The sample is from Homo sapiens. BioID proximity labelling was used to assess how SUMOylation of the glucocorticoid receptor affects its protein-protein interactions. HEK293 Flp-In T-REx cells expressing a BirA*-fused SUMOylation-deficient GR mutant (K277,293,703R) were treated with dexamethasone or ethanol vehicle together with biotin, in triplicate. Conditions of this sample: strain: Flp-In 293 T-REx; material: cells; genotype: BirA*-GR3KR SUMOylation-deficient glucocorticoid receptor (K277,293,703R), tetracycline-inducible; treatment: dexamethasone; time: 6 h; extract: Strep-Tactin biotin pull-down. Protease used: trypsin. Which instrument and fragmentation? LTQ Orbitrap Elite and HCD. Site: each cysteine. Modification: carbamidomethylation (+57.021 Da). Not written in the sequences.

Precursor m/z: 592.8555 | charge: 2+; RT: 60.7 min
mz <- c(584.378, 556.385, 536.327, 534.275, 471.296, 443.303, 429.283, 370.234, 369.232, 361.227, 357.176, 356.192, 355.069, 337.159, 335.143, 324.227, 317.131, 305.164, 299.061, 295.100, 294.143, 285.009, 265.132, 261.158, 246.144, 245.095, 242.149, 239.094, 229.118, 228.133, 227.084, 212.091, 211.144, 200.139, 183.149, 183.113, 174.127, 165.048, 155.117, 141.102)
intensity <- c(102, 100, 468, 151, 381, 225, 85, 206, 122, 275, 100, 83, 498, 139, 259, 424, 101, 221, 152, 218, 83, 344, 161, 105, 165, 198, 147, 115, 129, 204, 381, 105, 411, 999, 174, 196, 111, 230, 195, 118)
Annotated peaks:
200.139: a2+
228.133: b2+
229.118: y2-NH3+
246.144: y2+
356.192: y3-H2O+
357.176: y3-NH3+
Assignment: NIPLLFLQNI, 45%